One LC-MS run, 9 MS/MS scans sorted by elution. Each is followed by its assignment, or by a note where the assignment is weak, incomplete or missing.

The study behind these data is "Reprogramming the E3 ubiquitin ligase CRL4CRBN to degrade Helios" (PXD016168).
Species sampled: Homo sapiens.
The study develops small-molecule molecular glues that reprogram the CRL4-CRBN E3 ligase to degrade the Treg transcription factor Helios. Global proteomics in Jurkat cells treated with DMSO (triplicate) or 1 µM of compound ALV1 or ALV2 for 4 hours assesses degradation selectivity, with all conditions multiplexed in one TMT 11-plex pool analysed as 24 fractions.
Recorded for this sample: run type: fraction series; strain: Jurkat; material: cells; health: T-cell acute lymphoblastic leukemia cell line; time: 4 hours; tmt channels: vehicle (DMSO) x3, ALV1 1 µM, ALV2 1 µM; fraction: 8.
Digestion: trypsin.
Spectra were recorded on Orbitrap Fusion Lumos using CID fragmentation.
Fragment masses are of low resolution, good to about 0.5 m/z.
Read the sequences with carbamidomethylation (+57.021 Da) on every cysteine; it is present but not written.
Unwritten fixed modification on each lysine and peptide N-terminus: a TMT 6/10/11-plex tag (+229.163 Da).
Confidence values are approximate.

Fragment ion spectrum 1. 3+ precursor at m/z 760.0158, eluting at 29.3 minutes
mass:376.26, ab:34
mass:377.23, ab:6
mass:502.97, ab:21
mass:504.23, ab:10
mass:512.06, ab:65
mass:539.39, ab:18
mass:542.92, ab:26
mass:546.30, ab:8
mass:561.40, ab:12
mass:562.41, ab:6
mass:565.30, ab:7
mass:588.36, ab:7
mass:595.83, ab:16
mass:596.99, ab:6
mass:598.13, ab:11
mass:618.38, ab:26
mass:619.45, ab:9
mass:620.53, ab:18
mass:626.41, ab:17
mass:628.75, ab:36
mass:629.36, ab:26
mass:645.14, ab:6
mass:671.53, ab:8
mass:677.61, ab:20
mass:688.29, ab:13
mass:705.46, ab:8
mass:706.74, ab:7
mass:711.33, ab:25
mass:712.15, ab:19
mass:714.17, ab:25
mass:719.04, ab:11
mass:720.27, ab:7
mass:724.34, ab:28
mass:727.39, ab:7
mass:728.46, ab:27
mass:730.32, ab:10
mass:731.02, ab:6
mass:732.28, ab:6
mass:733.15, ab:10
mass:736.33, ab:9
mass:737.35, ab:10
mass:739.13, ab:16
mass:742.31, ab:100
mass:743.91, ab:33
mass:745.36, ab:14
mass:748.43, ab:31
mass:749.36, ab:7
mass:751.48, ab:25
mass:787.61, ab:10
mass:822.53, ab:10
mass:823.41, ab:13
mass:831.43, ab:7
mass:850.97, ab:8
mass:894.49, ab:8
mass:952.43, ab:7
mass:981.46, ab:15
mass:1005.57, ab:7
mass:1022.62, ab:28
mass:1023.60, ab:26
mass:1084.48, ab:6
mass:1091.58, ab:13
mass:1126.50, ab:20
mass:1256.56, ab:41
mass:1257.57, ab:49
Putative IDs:
1. M(+31.99)GGGGAMNM(+15.99)GDPYGSGGQK (0.55)
2. MGGGGAM(+31.99)NM(+15.99)GDPYGSGGQK (0.30)
Positional isomers that this scan does not fully resolve.
Marked peaks, assuming the first: 512.06 is y8^2; 1256.56 is b11; 628.75 is b11^2; 376.26 is y1; 1022.62 is y8; 728.46 is y12^2; 618.38 is y4; 542.92 is b9^2; 677.61 is b12^2; 745.36 is y6-NH3; 823.41 is b7; 561.40 is y3; 598.13 is y10^2; 787.61 is b14^2; 504.23 is y2; 619.45 is y4 isotope; 705.46 is y5; 546.30 is b4-H2O; 671.53 is y11^2; 1005.57 is y8-NH3; 1084.48 is b9; 377.23 is y1 isotope

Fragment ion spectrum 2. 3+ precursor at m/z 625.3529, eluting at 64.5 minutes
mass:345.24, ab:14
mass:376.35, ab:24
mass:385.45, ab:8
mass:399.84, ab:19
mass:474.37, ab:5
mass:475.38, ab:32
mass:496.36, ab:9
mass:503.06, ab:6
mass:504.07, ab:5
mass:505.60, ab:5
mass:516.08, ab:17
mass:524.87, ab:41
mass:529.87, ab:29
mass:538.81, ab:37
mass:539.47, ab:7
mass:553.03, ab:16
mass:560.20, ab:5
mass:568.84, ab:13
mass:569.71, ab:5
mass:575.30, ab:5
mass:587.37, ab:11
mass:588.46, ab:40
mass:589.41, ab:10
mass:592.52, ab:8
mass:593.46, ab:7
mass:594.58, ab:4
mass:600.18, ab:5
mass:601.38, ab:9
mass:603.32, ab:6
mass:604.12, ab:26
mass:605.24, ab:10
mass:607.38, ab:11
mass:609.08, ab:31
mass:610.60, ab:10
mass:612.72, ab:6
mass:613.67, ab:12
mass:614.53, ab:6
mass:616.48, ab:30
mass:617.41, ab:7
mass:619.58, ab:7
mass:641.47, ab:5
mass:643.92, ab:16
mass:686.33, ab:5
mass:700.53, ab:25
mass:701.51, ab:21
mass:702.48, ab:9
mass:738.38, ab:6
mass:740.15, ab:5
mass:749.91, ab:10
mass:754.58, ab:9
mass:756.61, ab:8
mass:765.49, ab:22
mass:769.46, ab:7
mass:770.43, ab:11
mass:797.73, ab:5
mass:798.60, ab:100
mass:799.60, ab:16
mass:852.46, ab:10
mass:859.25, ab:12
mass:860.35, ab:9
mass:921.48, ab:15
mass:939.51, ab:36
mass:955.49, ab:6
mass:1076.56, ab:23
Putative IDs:
1. N(+0.98)ETYNSHPLLVK (0.99)
Marked peaks: 798.60 is y5; 588.46 is y3; 538.81 is b7^2; 939.51 is b6; 475.38 is y2; 529.87 is b7-H2O^2; 700.53 is b10^2; 376.35 is y1; 1076.56 is b7; 765.49 is y11^2; 701.51 is y4; 399.84 is y5^2; 643.92 is b9^2; 799.60 is y5 isotope; 921.48 is b6-H2O; 345.24 is b1; 568.84 is y8^2; 587.37 is b8^2; 852.46 is b5; 749.91 is b11^2; 589.41 is y3 isotope; 702.48 is y4 isotope; 756.61 is y11-H2O^2; 738.38 is b4; 575.30 is b3; 474.37 is b2; 641.47 is y9-H2O^2

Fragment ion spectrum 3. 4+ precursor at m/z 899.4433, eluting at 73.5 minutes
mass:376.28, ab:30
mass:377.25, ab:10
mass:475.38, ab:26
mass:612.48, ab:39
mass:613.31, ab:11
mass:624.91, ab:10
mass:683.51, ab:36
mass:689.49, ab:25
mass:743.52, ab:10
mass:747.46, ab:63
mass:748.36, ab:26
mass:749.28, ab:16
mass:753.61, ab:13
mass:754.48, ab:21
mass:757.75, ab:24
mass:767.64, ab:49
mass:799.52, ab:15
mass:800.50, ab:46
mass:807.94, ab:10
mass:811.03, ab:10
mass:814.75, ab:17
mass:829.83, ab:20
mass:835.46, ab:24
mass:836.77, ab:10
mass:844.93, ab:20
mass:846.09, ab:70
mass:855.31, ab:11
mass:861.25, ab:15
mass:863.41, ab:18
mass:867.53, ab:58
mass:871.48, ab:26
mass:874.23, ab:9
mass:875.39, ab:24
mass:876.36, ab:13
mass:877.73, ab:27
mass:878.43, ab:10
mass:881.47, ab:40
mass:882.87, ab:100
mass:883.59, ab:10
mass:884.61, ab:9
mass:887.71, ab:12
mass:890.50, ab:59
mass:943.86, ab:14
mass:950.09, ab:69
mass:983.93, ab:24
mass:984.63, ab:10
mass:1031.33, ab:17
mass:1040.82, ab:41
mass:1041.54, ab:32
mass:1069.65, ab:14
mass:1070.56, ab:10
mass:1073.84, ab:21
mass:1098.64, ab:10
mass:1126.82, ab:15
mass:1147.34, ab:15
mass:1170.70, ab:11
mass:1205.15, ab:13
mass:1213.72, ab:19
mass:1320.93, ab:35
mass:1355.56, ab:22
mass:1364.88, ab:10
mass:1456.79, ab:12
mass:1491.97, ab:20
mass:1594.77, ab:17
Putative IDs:
1. TSITDSREEEGVSESEDGGGSSVDSLAAHVK picked at isotope +1 (0.99)
Marked peaks: 950.09 is y26^3; 747.46 is b5; 867.53 is y6; 767.64 is b12^2; 1040.82 is b29^3 or b17^2; 612.48 is y3; 683.51 is y4; 1320.93 is b24^2; 376.28 is y1; 748.36 is b5 isotope; 475.38 is y2; 689.49 is b10^2; 875.39 is b14^2; 983.93 is b16^2; 1073.84 is b30^3; 754.48 is y5; 1491.97 is b28^2; 1213.72 is b22^2; 1031.33 is y19^2; 1126.82 is b20^2; 1069.65 is y8; 1456.79 is y13; 613.31 is y3 isotope; 811.03 is b13^2; 624.91 is b9^2; 1070.56 is y8 isotope; 377.25 is y1 isotope

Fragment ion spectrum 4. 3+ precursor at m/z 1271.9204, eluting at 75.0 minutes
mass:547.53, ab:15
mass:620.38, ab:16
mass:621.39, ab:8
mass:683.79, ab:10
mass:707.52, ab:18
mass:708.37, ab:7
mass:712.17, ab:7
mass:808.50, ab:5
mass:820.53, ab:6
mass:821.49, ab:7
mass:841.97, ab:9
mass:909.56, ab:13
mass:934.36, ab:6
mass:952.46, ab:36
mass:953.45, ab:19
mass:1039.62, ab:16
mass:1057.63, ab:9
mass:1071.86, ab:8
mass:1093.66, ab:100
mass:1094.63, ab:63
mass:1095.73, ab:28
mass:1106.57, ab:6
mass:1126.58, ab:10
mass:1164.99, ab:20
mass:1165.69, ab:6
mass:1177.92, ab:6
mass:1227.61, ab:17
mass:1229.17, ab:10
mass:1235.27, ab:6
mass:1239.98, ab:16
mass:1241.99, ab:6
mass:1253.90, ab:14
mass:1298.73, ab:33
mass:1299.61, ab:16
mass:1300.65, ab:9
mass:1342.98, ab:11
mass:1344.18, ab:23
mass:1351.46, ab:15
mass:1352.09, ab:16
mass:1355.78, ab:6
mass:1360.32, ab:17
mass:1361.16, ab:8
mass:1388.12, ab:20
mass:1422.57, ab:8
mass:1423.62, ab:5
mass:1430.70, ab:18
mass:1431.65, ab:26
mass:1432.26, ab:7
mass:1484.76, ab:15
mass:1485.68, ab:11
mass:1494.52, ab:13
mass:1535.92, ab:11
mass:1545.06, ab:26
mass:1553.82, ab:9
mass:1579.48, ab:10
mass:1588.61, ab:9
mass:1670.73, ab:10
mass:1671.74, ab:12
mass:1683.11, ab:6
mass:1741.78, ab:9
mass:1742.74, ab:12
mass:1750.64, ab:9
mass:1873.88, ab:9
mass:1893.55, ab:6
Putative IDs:
1. SSSSTSSVSSTAGEGEAMEEGDSGGSQPSTTSPFK picked at isotope +2 (0.90)
Marked peaks: 1093.66 is y8; 952.46 is b8; 1298.73 is b12; 1164.99 is y21^2; 953.45 is b8 isotope; 707.52 is y4; 1430.70 is y27^2; 1360.32 is b27^2; 1227.61 is b11; 1299.61 is b12 isotope; 620.38 is y3; 1039.62 is b9; 547.53 is y8^2; 1484.76 is b14; 909.56 is y6; 1671.74 is b16 isotope; 1485.68 is b14 isotope; 1229.17 is y22^2; 1126.58 is b10; 1670.73 is b16; 1741.78 is b17; 1071.86 is y19^2; 621.39 is y3 isotope; 708.37 is y4 isotope; 712.17 is y12^2; 1355.78 is b13; 808.50 is y5

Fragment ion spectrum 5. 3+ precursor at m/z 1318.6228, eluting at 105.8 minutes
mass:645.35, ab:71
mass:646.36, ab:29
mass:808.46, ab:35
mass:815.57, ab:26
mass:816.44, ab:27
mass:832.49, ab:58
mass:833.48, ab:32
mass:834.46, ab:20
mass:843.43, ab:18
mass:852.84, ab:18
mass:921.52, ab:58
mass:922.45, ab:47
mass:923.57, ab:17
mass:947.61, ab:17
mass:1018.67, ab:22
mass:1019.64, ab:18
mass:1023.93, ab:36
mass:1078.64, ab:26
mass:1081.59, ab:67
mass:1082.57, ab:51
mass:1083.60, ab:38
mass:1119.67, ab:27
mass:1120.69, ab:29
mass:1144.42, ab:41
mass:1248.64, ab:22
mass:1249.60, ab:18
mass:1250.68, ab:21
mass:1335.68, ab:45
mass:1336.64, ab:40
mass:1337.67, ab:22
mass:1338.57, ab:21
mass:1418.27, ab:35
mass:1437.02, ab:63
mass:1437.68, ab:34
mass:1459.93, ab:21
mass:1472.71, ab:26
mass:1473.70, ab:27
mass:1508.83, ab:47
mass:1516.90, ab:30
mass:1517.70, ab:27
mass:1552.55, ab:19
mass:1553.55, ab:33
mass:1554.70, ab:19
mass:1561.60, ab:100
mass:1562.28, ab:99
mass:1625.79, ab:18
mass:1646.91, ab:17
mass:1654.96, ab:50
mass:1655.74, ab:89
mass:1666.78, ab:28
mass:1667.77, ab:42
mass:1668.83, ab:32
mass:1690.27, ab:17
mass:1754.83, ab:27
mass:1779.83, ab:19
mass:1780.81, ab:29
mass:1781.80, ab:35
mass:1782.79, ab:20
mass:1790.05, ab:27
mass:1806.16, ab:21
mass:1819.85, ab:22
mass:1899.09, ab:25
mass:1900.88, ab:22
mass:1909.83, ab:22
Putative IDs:
1. NGEDYICPNCTILQVQDETHSETADQQEAK picked at isotope +2 (0.80)
2. NGEDYICPN(+0.98)CTILQVQDETHSETADQQEAK picked at isotope +1 (0.10)
Either deamidation, or the instrument picked a heavier isotope.
Marked peaks, assuming the first: 645.35 is b4; 1081.59 is b7; 832.49 is y5; 921.52 is b6; 1082.57 is b7 isotope; 1335.68 is y10; 1336.64 is y10 isotope; 808.46 is b5; 1553.55 is b11; 833.48 is y5 isotope; 646.36 is b4 isotope; 1666.78 is b12; 1473.70 is y11 isotope; 1119.67 is y8; 1472.71 is y11; 815.57 is y5-NH3; 1248.64 is y9; 1018.67 is y7; 1250.68 is y20^2; 1779.83 is b13; 1554.70 is b11 isotope; 1249.60 is y9 isotope; 947.61 is y6

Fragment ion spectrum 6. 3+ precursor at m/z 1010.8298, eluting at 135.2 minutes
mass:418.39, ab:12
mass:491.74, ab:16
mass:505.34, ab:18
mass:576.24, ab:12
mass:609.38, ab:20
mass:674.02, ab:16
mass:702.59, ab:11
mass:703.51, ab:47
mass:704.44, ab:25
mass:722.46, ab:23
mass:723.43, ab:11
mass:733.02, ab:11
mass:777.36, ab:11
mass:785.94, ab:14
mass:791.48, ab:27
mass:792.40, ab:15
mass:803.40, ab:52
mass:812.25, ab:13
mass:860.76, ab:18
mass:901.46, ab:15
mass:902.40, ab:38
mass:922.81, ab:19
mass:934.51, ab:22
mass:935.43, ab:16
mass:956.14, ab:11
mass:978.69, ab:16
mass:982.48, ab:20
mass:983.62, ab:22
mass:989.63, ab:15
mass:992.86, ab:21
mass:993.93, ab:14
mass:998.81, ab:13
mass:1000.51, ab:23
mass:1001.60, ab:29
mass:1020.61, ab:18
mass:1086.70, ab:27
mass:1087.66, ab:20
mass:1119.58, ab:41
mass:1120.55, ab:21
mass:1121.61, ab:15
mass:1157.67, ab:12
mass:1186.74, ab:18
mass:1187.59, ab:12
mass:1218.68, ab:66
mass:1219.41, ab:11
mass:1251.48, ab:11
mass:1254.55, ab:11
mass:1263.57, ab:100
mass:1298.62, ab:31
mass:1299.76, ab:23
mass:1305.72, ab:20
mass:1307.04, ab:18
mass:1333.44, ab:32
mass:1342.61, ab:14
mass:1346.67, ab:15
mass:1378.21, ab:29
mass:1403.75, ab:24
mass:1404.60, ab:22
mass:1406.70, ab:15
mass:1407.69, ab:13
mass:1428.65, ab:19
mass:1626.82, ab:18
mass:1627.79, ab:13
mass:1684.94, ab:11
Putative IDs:
1. AAAM(+15.99)LPTVGEGYGYGPESELSQASAATR picked at isotope +1 (0.90)
Marked peaks: 1263.57 is b23^2; 1218.68 is b22-H2O^2; 803.40 is y16-H2O^2; 703.51 is b5; 1119.58 is b20^2; 1333.44 is b25-H2O^2; 791.48 is y8; 704.44 is y7; 1403.75 is y14; 1000.51 is b8; 1404.60 is y14 isotope; 922.81 is y18^2; 1186.74 is b10; 1307.04 is b24^2; 505.34 is y5; 1626.82 is b14; 674.02 is y13^2; 901.46 is b7; 792.40 is y8 isotope; 1346.67 is y13; 1406.70 is b12; 1407.69 is b12 isotope; 1627.79 is b14 isotope; 576.24 is y6; 418.39 is y4; 1187.59 is b10 isotope; 702.59 is y14^2

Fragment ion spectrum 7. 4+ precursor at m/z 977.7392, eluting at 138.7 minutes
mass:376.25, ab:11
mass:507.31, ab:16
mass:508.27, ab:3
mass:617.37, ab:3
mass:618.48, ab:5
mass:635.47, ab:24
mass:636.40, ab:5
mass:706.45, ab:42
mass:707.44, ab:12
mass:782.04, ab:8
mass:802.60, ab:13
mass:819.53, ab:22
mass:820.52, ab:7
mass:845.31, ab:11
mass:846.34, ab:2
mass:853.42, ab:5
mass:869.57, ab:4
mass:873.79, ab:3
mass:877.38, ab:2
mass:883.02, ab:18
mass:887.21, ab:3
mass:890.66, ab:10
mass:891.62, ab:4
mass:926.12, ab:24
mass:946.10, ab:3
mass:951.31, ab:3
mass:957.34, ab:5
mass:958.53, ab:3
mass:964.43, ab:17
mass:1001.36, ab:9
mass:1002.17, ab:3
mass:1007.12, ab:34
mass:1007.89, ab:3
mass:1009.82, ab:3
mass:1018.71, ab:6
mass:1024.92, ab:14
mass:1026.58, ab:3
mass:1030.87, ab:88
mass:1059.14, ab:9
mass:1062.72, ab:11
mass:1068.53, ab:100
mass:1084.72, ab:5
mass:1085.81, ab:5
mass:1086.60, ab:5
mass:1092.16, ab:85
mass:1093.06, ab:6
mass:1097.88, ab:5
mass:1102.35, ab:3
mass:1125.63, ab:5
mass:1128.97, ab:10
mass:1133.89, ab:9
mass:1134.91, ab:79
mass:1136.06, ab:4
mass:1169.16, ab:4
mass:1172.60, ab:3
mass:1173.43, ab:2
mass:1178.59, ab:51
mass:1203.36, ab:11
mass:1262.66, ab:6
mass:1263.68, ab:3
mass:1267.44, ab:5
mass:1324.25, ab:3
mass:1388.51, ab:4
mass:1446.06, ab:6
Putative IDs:
1. ASFFAASDENHRPLSAASNSDQLEDQALAQMK (0.99)
Marked peaks: 1068.53 is y18^2 or b28^3; 1030.87 is b27^3; 1092.16 is b29^3; 1134.91 is b30^3; 1178.59 is b31^3; 706.45 is y4; 1007.12 is b26^3; 635.47 is y3; 926.12 is b24^3; 819.53 is y5; 883.02 is b23^3; 964.43 is b25^3; 507.31 is y2; 802.60 is y5-NH3 or b21^3; 707.44 is y4 isotope; 376.25 is y1; 845.31 is b22^3; 1203.36 is b21^2 or y31^3; 890.66 is y6; 1133.89 is y8; 782.04 is b12^2; 820.52 is y5 isotope; 1018.71 is y7; 1262.66 is y9; 636.40 is y3 isotope; 853.42 is y13^2; 618.48 is y3-NH3; 891.62 is y6 isotope; 1102.35 is b19^2; 887.21 is b14^2; 508.27 is y2 isotope; 1026.58 is b8; 1263.68 is y9 isotope; 617.37 is y3-H2O

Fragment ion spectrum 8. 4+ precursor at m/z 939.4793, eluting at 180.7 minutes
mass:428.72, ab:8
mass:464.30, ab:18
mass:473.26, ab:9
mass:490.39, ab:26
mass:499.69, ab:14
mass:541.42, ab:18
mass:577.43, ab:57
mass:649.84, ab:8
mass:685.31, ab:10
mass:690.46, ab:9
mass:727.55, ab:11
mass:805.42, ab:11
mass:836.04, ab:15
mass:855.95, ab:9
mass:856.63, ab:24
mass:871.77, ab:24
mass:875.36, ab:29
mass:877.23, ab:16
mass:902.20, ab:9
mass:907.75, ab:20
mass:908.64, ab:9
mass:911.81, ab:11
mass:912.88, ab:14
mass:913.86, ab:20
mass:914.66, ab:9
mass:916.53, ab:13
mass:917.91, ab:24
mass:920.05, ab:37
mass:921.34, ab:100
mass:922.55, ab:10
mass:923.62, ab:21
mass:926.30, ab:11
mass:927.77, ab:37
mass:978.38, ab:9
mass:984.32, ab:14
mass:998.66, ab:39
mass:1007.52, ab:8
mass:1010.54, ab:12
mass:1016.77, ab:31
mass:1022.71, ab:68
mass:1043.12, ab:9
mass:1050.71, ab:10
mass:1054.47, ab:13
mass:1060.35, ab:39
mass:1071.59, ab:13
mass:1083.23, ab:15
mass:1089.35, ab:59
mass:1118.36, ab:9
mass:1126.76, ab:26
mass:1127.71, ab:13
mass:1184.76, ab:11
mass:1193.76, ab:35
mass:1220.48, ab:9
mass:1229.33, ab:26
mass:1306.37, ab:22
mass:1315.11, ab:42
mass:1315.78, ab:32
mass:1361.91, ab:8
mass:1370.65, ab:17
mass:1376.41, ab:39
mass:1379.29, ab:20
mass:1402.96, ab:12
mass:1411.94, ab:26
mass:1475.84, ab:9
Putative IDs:
1. LVVWEAAQN(+0.98)GADEGTELASNTHNIAQDLSNK (0.90)
Marked peaks: 577.43 is y3; 1315.11 is y23^2; 998.66 is b7; 1376.41 is b24^2; 927.77 is b6 or y15^2; 920.05 is y24^3; 1193.76 is y20^2; 490.39 is y2; 1229.33 is y21^2; 1126.76 is b8; 1411.94 is b25^2; 856.63 is b5; 1306.37 is y23-H2O^2; 1379.29 is y24^2; 541.42 is b3; 836.04 is y13^2 or b14^2; 1071.59 is y18^2; 916.53 is y6-NH3; 1127.71 is b8 isotope; 1010.54 is y27^3; 1402.96 is b25-H2O^2; 727.55 is b4; 805.42 is y5; 1043.12 is y17^2 or b18^2; 1475.84 is b26^2; 690.46 is y4; 1007.52 is b17^2

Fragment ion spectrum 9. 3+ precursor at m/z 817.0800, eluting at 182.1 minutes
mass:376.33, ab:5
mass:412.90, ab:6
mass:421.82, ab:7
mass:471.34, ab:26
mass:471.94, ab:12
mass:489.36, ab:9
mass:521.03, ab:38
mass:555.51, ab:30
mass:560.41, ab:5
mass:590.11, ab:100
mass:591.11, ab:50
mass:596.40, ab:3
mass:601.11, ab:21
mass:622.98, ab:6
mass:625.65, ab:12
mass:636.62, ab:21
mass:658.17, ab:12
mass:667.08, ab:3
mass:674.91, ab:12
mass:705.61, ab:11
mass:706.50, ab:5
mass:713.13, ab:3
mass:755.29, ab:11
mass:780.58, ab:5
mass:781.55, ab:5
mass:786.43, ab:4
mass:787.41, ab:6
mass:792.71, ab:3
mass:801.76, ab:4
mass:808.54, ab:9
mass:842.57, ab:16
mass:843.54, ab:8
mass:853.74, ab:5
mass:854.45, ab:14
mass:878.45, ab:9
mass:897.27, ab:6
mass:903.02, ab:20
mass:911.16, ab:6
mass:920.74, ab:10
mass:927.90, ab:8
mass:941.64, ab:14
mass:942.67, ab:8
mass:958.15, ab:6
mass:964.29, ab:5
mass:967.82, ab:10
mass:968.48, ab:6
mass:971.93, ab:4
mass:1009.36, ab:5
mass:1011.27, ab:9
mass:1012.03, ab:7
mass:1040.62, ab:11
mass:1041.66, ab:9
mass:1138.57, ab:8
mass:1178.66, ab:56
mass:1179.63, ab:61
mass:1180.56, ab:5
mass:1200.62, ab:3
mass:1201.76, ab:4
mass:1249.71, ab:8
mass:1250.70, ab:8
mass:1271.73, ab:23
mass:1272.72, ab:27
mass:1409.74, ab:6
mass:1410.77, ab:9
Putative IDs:
1. VPADTEVVCAPPT(+27.99)AYIDFAR (0.35)
Marked peaks: 590.11 is y10^2; 1178.66 is y10; 521.03 is b8^2; 471.34 is b7^2; 1271.73 is b10; 636.62 is b10^2; 601.11 is b9^2; 842.57 is b6; 941.64 is b7; 625.65 is y11^2; 755.29 is y13^2; 705.61 is y12^2; 1040.62 is b8; 1041.66 is b8 isotope; 942.67 is b7 isotope; 1249.71 is y11; 843.54 is b6 isotope; 1409.74 is y12; 376.33 is y3-NH3; 1200.62 is b9